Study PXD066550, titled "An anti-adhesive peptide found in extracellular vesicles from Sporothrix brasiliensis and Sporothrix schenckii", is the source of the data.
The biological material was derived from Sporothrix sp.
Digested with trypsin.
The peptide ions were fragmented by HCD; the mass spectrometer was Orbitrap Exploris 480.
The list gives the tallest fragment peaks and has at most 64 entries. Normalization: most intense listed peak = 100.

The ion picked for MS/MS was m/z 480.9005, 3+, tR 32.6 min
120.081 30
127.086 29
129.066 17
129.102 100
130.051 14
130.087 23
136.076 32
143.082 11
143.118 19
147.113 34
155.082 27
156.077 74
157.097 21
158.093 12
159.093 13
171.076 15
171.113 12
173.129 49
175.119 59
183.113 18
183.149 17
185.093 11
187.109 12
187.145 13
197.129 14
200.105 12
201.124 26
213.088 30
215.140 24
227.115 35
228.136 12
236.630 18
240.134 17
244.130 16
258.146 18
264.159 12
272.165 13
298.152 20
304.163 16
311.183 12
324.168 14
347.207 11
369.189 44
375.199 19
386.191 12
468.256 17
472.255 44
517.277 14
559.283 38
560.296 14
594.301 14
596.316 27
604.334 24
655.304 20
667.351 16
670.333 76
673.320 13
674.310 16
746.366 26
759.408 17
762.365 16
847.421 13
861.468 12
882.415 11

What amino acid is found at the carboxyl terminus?
It is arginine (R).

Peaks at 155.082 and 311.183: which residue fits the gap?
Gap of 156.101 observed, consistent with residue mass 156.101 for arginine (R).

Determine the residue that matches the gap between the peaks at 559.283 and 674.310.
The residue matching the gap of 115.027 is aspartate (D), residue mass 115.027.

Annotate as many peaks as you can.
[(120.081, "imm F"), (127.086, "a(2)"), (155.082, "b(2)"), (158.093, "y(1)-NH3"), (175.119, "y(1)"), (236.630, "y(4)^2+"), (304.163, "y(2)"), (311.183, "b(3)"), (375.199, "y(3)"), (472.255, "y(4)"), (559.283, "y(5)"), (670.333, "b(6)"), (674.310, "y(6)"), (882.415, "b(8)")]

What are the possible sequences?
GPRPFDPDSPAQ(deam)R
Confidence in the match: near certain

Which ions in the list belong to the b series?
b2, b3, b6 and b8.

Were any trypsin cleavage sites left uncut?
None present.

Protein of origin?
Actin-related protein 5 (ARP5, A0ABP0C939, Sporothrix eucalyptigena), residues 615 to 627; the same sequence is also encoded elsewhere (other genes: 1).